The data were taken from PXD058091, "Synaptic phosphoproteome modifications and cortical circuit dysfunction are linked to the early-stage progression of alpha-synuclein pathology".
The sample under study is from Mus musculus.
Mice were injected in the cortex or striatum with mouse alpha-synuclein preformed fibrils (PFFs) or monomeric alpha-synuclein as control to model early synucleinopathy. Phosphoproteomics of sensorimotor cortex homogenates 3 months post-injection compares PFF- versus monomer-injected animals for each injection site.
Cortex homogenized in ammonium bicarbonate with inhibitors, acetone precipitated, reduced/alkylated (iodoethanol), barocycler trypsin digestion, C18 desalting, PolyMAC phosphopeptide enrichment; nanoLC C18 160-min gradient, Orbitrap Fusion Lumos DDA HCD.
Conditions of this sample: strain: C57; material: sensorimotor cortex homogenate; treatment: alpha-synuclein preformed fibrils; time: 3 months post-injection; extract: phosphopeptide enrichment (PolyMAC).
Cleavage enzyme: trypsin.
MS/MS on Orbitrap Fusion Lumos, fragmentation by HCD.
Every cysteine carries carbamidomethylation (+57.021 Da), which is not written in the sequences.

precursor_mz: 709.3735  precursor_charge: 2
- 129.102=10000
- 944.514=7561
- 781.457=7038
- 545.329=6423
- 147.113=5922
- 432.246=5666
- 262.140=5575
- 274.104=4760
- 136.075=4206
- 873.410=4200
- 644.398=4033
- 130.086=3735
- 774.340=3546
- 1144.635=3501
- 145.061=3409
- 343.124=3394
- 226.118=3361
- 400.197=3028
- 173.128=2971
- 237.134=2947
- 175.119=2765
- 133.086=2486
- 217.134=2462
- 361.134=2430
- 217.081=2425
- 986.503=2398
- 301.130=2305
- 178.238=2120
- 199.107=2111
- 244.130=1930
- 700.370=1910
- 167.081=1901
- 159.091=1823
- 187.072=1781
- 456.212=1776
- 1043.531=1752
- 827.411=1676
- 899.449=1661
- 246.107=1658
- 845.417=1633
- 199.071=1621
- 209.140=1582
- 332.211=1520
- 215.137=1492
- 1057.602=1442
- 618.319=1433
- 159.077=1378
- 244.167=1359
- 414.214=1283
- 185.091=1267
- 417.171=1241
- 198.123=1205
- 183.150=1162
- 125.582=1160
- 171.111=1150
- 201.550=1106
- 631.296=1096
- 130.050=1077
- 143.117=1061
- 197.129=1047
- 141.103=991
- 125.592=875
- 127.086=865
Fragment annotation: 129.102 y1-H2O, 944.514 y8, 781.457 y7, 545.329 y5, 147.113 y1, 432.246 y4, 262.140 y2, 274.104 b3, 136.075 immonium Y, 873.410 b8, 644.398 y6, 130.086 y1-NH3, 774.340 b7, 1144.635 y10, 145.061 b2, 343.124 b4-H2O, 400.197 YHV internal, 237.134 HV internal, 361.134 b4, 217.081 ES internal, 986.503 b9, 301.130 YH internal, 244.130 y2-H2O, 700.370 precursor-H2O^2, 187.072 GE internal, 456.212 b5-H2O, 246.107 a3, 845.417 a8, 199.071 ES-H2O internal, 209.140 HV-CO internal, 1057.602 y9, 159.077 GE-CO internal, 414.214 LYH internal
Possible peptides:
  SGESLYHVLGLDK, near certain
Formula: C63H100N16O21
Error: +5.3 ppm
Bonds covered: 10 of 12
Organism: Mus musculus
Residues the ladder does not order: S1-G2, G10-L11